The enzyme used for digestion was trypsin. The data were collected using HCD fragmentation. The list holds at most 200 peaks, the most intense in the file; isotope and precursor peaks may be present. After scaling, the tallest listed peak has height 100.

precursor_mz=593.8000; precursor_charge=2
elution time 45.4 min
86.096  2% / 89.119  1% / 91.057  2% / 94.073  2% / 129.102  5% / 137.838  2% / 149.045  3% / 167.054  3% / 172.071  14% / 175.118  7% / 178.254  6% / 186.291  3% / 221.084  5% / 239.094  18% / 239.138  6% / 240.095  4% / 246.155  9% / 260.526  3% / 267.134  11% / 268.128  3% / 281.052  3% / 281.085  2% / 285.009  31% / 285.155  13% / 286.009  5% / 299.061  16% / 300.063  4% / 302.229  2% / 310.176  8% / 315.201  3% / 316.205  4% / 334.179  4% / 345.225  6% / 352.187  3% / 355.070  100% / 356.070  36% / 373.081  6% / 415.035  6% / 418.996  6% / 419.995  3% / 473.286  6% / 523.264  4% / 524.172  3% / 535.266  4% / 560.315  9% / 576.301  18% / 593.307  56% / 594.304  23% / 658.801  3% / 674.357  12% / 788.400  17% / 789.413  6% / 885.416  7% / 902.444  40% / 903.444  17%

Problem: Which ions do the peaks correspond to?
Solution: y_1+ +R = 175.118, y_2+ +A = 246.155, y_3+ +V = 345.225, y_4+ +Q = 473.286, y_5+ +S = 560.315, y_6+ +N = 674.357, y_7+ +N = 788.400, y_8+ +N = 902.444, b_2+ +NG = 172.071, b_3+ +L = 285.155, y_8-NH3+ = 885.416, b_3-NH3+ = 268.128, imm L/I = 86.096, y_8+ isotope = 903.444

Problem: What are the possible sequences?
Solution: NGLNNNSQVAR
Probability: 99%

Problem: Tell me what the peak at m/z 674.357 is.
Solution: The m/z 674.357 peak is y_6+, meaning the last 6 residues (NSQVAR), charge 1+.

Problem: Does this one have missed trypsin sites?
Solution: Zero missed sites.